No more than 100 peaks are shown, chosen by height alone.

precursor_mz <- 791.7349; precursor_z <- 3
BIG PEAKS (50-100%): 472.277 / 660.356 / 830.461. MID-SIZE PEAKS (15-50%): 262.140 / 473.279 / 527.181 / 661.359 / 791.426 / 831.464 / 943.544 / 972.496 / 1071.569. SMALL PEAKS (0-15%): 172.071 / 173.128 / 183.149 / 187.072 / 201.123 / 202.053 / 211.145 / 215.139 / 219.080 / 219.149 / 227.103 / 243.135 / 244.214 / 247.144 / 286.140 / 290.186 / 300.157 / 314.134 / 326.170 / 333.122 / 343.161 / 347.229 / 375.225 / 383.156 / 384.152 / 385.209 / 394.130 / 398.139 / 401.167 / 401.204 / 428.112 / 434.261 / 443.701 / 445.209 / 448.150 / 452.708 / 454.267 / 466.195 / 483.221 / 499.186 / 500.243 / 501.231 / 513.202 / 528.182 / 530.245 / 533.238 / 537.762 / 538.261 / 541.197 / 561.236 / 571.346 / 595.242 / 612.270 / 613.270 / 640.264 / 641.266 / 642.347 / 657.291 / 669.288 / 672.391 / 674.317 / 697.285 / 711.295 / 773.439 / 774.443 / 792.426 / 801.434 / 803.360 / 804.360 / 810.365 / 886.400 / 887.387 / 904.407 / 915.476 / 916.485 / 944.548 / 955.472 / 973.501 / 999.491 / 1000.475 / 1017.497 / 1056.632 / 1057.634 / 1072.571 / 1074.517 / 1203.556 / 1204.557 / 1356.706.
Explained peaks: 219.08 is b2, 262.14 is y2, 286.14 is internal GEV, 300.16 is internal LGE, 326.17 is internal PID, 333.12 is b3, 343.16 is internal NDL, 375.23 is y3, 384.15 is b4-CH4SO, 385.21 is internal GEVV, 401.20 is internal ETLG, 448.15 is b4, 454.27 is y4-H2O, 472.28 is y4, 473.28 is y4 iso1, 533.24 is a5, 561.24 is b5, 571.35 is y5, 657.29 is b6-NH3, 672.39 is y6, 674.32 is b6, 801.43 is y7, 803.36 is b7, 804.36 is b7 iso1, 886.40 is b8-H2O, 887.39 is b8-NH3, 904.41 is b8, 915.48 is y8, 916.49 is y8 iso1, 955.47 is y9-NH3, 972.50 is y9, 973.50 is y9 iso1, 999.49 is b9-H2O, 1000.48 is b9-NH3, 1017.50 is b9, 1071.57 is y10, 1072.57 is y10 iso1, 1074.52 is b10, 1203.56 is b11, 1204.56 is b11 iso1, 1356.71 is y13
Peptide: AM[Oxidation]NDLLETLGEVVGNETVPIDK, secure
Mods: oxidation on M2 | Calculated monoisotopic mass: 2372.1781 Da | Precursor mass error: +2.0 ppm | Intensity explained: 37% | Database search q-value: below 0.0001 | Taxon: Entamoeba histolytica | Observed mass: 2372.183 Da | Order taken from the database: A1-M2, D21-K22

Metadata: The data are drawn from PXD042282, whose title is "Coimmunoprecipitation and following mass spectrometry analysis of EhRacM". The sample comes from Entamoeba histolytica HM-1:IMSS. Experimental condition: strain: HM-1:IMSS; material: trophozoites; genotype: HA-EhRacM overexpression; treatment: DSP crosslinking; medium: BIS medium; extract: anti-HA co-immunoprecipitation eluate. Peptides were generated by digestion with trypsin. Spectra from Orbitrap Fusion Lumos.